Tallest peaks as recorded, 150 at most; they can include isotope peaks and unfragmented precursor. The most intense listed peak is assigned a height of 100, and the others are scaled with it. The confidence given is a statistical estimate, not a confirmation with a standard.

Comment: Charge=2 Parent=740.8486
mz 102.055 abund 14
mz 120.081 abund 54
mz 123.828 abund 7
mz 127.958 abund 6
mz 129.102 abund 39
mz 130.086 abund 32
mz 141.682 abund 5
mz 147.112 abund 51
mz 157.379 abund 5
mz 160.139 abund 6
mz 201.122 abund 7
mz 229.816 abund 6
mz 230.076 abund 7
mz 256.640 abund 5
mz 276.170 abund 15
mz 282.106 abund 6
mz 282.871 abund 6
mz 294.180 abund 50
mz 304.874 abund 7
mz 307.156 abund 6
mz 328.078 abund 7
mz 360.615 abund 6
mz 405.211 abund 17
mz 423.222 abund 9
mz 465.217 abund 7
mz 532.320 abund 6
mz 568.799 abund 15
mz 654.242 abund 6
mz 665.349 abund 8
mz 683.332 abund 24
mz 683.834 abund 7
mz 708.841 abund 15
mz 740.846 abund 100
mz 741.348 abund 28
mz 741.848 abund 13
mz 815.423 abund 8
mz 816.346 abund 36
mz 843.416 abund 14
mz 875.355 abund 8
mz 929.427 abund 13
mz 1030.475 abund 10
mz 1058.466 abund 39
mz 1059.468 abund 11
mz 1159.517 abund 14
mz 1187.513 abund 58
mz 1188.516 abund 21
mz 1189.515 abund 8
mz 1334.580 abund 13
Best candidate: DNDSRIDLEEFK
Reliability: near certain
Modified residues: none; Molecular formula: C62H97N17O25; Theoretical neutral mass: 1479.6842 Da; Explained intensity: 84%; Cleavages seen: 8 of 11; Species: Sparus aurata; Residues the ladder does not order: S4-D7
What each peak is: Imm-E = 102.055, Imm-F = 120.081, y(1)-H2O = 129.102, y(1)-NH3 = 130.086, y(1) = 147.112, b(2) = 230.076, y(2)-H2O = 276.170, y(2) = 294.180, b(3)-NH3 = 328.078, y(3)-H2O = 405.211, y(3) = 423.222, b(8)(2+) = 465.217, y(9)(2+) = 568.799, y(5) = 665.349, y(11)(2+) = 683.332, y(11)(2+) 13C = 683.834, precursor(2+) = 740.846, precursor(2+) 13C = 741.348, precursor(2+) 13C2 = 741.848, b(7) = 816.346, b(8) = 929.427, a(9) = 1030.475, b(9) = 1058.466, b(9) 13C = 1059.468, a(10) = 1159.517, b(10) = 1187.513, b(10) 13C = 1188.516, b(10) 13C2 = 1189.515, b(11) = 1334.580

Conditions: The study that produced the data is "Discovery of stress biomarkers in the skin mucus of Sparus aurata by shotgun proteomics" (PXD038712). The sample material stems from Sparus aurata. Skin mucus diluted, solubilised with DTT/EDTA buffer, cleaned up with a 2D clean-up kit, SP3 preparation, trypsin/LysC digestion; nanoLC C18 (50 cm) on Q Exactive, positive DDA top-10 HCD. The sample: material: skin mucus; treatment: hypoxia. Proteolysis was carried out with trypsin. The instrument was Q Exactive.